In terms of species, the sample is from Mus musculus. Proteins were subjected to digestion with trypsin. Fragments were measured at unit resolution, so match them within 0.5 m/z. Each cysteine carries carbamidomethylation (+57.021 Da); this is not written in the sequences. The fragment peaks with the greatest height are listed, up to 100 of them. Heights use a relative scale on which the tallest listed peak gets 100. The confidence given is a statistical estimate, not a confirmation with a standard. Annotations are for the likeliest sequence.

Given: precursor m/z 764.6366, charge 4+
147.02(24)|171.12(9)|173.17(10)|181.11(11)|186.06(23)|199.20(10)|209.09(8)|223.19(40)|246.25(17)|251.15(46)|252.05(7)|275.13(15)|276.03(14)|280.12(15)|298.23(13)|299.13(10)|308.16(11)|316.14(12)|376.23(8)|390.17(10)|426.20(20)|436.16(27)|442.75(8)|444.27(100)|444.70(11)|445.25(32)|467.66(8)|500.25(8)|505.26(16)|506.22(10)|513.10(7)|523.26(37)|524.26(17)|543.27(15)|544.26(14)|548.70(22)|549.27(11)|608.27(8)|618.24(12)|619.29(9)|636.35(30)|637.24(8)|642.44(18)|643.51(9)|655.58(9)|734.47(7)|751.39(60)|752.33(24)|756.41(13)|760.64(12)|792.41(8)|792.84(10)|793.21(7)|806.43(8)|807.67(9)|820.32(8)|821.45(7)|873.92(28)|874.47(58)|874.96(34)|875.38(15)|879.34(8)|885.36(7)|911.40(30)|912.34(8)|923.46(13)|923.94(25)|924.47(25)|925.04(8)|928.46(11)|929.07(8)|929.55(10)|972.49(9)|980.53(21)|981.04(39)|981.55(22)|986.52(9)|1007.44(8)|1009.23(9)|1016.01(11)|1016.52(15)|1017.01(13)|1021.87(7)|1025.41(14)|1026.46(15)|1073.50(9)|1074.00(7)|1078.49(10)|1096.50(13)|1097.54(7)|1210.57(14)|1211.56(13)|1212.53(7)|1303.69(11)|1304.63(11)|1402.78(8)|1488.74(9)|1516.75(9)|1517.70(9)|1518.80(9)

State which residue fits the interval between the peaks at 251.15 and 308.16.
A difference of 57.01 is observed; it matches glycine (G), residue mass 57.02.

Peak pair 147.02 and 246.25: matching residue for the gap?
Delta = 99.23; match: valine (V) (residue mass 99.07).

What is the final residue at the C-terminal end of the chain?
K = lysine.

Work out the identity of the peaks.
147.02 y1
246.25 y2
444.27 y4
543.27 y5
642.44 y6
442.75 y8++
792.41 y13++
873.92 y14++
923.46 y15++
980.53 y16++
1016.52 y17++
807.67 y20+++
251.15 b2
308.16 b3
436.16 b4
523.26 b5
636.35 b6
751.39 b7
376.23 b7++
911.40 b8
1025.41 b9
513.10 b9++
1096.50 b10
548.70 b10++
655.58 b12++
929.07 b16++
1021.87 b17++
505.26 b5-H2O
734.47 b7-NH3
1007.44 b9-H2O
1078.49 b10-H2O
223.19 a2
280.12 a3
1210.57 b11 or y20++
524.26 b5 isotope
637.24 b6 isotope
643.51 y6 isotope
752.33 b7 isotope
912.34 b8 isotope
1097.54 b10 isotope

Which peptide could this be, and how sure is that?
HLGQSLDCNANVYMRPWENKVVPTVK - near certain, 99%

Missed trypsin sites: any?
Cleavage was missed after K20, for a total of 1.

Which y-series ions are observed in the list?
y1, y2, y4, y5, y6, y8, y13, y14, y15, y16, y17 and y20.